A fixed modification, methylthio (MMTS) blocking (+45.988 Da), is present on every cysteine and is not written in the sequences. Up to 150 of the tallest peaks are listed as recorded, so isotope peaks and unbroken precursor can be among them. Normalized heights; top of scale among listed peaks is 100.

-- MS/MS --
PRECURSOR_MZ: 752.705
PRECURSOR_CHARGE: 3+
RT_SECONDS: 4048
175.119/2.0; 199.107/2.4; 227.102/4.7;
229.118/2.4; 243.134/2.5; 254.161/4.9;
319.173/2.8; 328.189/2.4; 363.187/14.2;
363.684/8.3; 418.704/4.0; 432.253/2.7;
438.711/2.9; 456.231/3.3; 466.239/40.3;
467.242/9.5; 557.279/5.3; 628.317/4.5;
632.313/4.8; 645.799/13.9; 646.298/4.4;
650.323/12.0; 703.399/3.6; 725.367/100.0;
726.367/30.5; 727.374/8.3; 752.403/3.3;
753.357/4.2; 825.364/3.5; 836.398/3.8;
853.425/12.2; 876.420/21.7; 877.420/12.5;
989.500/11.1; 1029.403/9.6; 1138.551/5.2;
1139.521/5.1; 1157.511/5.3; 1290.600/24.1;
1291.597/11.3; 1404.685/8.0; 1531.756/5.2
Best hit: PRPDPSPEIEGDLQPATHGSR
Chance of being right: 99%
Chemical formula: C95H150N30O34 | Explained intensity: 86% | Taxon: Homo sapiens | Stretches of unproven order: P1-R2, P3-D4, P5-S6, P7-E8, G11-D12, G19-S20
Marked peaks:
  725.367 y7
  466.239 b4
  726.367 y7 13C
  1290.600 b12
  876.420 b8
  363.187 y7^2
  645.799 b12^2
  877.420 b8 13C
  853.425 y8
  650.323 b6
  1291.597 b12 13C
  989.500 b9
  467.242 b4 13C
  727.374 y7 13C2
  557.279 y5
  1138.551 y11
  254.161 b2
  632.313 b6-18
  227.102 int. PE
  628.317 y6
  646.298 b12^2 13C
  418.704 y8-17^2
  836.398 y8-17
  456.231 y4
  438.711 b8^2
  319.173 y3
  243.134 int. EI
  229.118 int. DL
  199.107 int. PE-28
  175.119 y1

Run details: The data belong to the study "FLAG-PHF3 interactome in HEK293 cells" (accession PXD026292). This sample is of Homo sapiens origin. Conditions of this sample: strain: HEK293T; material: cells (anti-FLAG immunoprecipitate); time: 48 h after transfection; extract: glycine eluate, trypsin digest. Enzymatic digestion was performed using trypsin. Setup: Q Exactive, HCD.